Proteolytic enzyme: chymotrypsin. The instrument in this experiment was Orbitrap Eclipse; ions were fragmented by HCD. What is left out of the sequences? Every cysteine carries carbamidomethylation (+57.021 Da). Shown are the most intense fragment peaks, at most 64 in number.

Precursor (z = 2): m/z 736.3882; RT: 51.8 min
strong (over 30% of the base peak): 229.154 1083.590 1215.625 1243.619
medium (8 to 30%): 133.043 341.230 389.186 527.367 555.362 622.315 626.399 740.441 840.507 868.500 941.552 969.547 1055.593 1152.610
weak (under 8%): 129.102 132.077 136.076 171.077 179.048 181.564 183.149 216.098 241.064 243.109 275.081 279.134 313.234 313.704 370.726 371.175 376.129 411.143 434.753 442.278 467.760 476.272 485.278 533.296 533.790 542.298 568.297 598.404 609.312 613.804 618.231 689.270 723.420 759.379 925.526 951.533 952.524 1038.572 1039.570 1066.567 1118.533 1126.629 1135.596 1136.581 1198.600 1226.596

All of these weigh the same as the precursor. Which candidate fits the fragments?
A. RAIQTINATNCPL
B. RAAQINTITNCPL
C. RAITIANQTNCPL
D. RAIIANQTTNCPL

C, which is RAITIANQTNCPL. Count of matched b and y ions: 11 for A, 10 for B, 17 for C and 11 for D.

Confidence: 99%
Assignments: C(cam) immonium 133.043, TN internal 216.098, y(2) 229.154, NQ internal 243.109, NC internal 275.081, a(3) 313.234, b(6) 2+ 313.704, b(3) 341.230, b(7) 2+ 370.726, y(3)-H2O 371.175, TNC internal 376.129, y(3) 389.186, b(8) 2+ 434.753, b(4) 442.278, b(9)-H2O 2+ 476.272, b(9) 2+ 485.278, a(5) 527.367, b(10)-H2O 2+ 533.296, b(10)-NH3 2+ 533.790, b(10) 2+ 542.298, b(5) 555.362, a(6) 598.404, b(11)-NH3 2+ 613.804, b(11) 2+ 622.315, b(6) 626.399, b(7)-NH3 723.420, b(7) 740.441, a(8) 840.507, b(8) 868.500, a(9) 941.552, b(9)-H2O 951.533, b(9)-NH3 952.524, b(9) 969.547, a(10) 1055.593, b(10)-NH3 1066.567, b(10) 1083.590, a(11) 1215.625, b(11)-NH3 1226.596, b(11) 1243.619